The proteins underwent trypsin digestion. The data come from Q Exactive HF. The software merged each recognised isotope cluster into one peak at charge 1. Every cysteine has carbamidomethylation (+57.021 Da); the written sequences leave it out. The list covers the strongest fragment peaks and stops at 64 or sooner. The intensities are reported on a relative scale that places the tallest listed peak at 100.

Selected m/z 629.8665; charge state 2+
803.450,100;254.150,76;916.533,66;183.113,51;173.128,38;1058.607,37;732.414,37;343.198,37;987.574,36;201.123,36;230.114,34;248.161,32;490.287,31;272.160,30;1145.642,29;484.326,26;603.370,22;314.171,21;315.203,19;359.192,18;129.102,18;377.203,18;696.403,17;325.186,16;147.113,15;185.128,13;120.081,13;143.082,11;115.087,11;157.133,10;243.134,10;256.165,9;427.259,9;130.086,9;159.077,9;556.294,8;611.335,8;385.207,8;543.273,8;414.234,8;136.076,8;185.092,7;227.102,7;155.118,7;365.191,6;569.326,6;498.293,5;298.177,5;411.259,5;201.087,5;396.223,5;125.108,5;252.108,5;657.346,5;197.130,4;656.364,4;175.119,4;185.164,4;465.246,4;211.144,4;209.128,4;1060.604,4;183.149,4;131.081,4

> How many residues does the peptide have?
It contains 12 residues.

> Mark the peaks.
147.113 [y1 +K] | 248.161 [y2 +T] | 377.203 [y3 +E] | 490.287 [y4 +L] | 603.370 [y5 +I] | 732.414 [y6 +E] | 803.450 [y7 +A] | 916.533 [y8 +L] | 987.574 [y9 +A] | 1058.607 [y10 +A] | 1145.642 [y11 +S] | 201.123 [b2 +LS] | 272.160 [b3 +A] | 343.198 [b4 +A] | 656.364 [b7 +LAE] | 129.102 [y1-H2O] | 130.086 [y1-NH3] | 359.192 [y3-H2O] | 183.113 [b2-H2O] | 254.150 [b3-H2O] | 325.186 [b4-H2O] | 173.128 [a2] | 315.203 [a4] | 115.087 [internal-AA-CO] | 131.081 [internal-SA-CO] | 143.082 [internal-AA] | 157.133 [internal-AL-CO] | 159.077 [internal-SA] | 185.128 [internal-AL] | 201.087 [internal-AE] | 230.114 [internal-SAA] | 243.134 [internal-EI] | 256.165 [internal-AAL] | 314.171 [internal-LAE] | 385.207 [internal-ALAE]

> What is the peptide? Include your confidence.
1. LSAALAEILETK [99%]

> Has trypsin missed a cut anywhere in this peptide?
No, none.